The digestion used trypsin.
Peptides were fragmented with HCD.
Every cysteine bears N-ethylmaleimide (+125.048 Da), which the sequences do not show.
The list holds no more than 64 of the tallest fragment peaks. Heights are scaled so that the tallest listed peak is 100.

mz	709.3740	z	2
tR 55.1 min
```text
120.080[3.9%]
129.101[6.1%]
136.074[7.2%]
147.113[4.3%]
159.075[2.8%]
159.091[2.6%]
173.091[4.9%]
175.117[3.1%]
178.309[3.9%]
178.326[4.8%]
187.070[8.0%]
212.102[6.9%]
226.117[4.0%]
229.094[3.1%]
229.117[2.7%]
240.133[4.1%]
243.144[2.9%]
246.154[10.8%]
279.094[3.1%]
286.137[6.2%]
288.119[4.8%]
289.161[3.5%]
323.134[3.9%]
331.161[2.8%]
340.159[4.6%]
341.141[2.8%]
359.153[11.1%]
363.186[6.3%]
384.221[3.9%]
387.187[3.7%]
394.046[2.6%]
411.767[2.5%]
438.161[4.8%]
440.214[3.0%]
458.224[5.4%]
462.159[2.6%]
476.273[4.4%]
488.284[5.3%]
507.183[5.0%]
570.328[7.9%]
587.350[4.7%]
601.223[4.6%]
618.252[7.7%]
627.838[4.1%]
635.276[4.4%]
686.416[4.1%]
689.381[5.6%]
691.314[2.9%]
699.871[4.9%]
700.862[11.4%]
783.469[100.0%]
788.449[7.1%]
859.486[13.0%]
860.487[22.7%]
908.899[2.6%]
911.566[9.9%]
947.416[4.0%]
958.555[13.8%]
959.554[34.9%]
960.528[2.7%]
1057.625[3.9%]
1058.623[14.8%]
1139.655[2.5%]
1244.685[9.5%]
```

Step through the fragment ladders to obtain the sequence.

A precursor at m/z 709.3740 with charge 2+ means a neutral mass of 1416.733 Da.

We read the y series from the C-terminus, starting from water plus a proton (19.018):
y1 175.117: +156.099 = R
y2 246.154: +71.037 = A
y4 488.284: +242.130 = possibly E + L/I, or K + N
y5 587.350: +99.066 = V
y6 686.416: +99.066 = V
y7 783.469: +97.053 = P
y8 911.566: +128.097 = K
y10 1139.655: +228.089 = possibly M + P, or N + N
Final y -> MH+: 278.09 = possibly D + Y, or M + M(+15.99)

Series: b; read from: N-terminus; start: a proton (1.007):
b2 279.094: +278.087 = possibly D + Y, or M + M(+15.99)
b4 507.183: +228.089 = possibly M + P, or N + N
b5 635.276: +128.093 = K

These steps get as far as {278.087}{228.089}KPVV{242.130}AR, leaving the gaps open.

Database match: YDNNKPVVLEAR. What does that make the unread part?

278.087 Da is YD, whose residues add up to 278.090.
228.089 Da is NN, whose residues add up to 228.086.
242.130 Da is LE, whose residues add up to 242.127.
The whole peptide comes to 1416.736 Da, against 1416.733 measured.

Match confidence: 99%
Fragment assignments: imm Y (136.074) | y1 (175.117) | y2 (246.154) | b2 (279.094) | y4 (488.284) | b4 (507.183) | y10 2+ (570.328) | y5 (587.350) | b5-NH3 (618.252) | y11 2+ (627.838) | b5 (635.276) | y6 (686.416) | precursor-NH3 2+ (700.862) | y7 (783.469) | y8 (911.566) | y10 (1139.655)